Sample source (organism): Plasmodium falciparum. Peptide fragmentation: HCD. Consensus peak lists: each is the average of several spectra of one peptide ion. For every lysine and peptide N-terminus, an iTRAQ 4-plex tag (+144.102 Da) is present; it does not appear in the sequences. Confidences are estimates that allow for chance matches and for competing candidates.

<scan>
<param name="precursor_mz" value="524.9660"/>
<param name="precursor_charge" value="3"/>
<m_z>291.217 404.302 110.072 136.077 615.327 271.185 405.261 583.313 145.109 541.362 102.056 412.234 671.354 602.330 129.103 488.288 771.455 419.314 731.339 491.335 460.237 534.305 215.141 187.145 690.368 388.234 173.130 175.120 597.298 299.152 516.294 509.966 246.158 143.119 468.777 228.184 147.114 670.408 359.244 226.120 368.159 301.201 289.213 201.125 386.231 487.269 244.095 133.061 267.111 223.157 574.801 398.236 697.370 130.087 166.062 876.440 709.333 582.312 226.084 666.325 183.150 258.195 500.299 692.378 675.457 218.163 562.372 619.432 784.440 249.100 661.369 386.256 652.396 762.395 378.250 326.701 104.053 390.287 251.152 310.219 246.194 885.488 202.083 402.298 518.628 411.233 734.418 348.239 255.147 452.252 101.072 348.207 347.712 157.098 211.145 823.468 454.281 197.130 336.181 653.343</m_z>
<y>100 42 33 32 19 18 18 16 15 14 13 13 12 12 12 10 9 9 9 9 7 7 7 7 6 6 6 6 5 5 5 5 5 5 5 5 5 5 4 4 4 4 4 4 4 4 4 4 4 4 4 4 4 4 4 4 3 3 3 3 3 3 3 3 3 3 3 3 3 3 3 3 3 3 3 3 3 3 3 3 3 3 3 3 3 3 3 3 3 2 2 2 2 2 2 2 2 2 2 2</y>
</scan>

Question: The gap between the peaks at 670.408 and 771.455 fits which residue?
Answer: They sit 101.047 apart, and that matches threonine (T) (residue mass 101.048).

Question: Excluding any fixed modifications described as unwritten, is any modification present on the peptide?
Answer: Nope.

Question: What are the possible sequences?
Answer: TIENSITEHIK - 0.99

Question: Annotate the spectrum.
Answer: 291.217 = y1, 404.302 = y2, 110.072 = imm H, 271.185 = y3²⁺, 145.109 = whole tag, 541.362 = y3, 102.056 = imm E, 671.354 = b5-H2O, 602.330 = b4, 488.288 = b3, 771.455 = y5, 534.305 = y8-H2O²⁺, 215.141 = internal IT, 187.145 = internal IT-CO, 173.130 = internal SI-CO, 246.158 = b1, 670.408 = y4, 359.244 = b2, 368.159 = internal TEH, 201.125 = internal SI, 386.231 = y5²⁺, 244.095 = internal EN, 267.111 = internal EH, 223.157 = internal HI-CO, 226.084 = internal EN-H2O, 218.163 = a1, 784.440 = b6-H2O, 249.100 = internal EH-H2O, 652.396 = y4-H2O, 326.701 = y4-H2O²⁺, 251.152 = internal HI, 885.488 = b7-H2O, 202.083 = internal NS, 197.130 = internal IT-H2O

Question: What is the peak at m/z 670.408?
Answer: It is y4 at m/z 670.408: the last 4 residues (EHIK), charge 1+.

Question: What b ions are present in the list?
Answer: b1, b2, b3 and b4.